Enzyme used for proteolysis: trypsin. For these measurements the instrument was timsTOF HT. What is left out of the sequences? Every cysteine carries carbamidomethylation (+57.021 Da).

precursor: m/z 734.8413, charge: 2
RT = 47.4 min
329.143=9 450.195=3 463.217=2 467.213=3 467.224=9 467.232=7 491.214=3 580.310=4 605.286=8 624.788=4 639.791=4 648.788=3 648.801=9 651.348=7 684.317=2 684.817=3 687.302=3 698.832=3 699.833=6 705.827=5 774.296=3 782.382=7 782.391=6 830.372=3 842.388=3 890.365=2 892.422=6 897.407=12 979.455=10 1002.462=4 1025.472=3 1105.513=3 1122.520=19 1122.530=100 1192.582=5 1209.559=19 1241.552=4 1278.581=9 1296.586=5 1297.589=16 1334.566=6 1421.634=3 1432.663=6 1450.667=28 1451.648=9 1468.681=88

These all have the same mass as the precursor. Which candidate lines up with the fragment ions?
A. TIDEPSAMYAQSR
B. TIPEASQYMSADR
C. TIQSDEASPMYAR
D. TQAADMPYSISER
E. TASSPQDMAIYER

Pick E, TASSPQDMAIYER. Matching the b and y ions to the spectrum gives 1 for A, 1 for B, 1 for C, 1 for D and 14 for E.

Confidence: 0.99
Explained peaks:
329.143	b(4)-H2O
450.195	y(3)-NH3
467.224	y(3)
580.310	y(4)
605.286	y(10)^2+
639.791	y(11)-H2O^2+
648.801	y(11)^2+
651.348	y(5)
684.317	y(12)^2+
684.817	y(12)^2+ M+1
687.302	b(7)
782.382	y(6)
897.407	y(7)
1002.462	b(10)
1025.472	y(8)
1105.513	y(9)-NH3
1122.530	y(9)
1209.559	y(10)
1278.581	y(11)-H2O
1296.586	y(11)
1468.681	precursor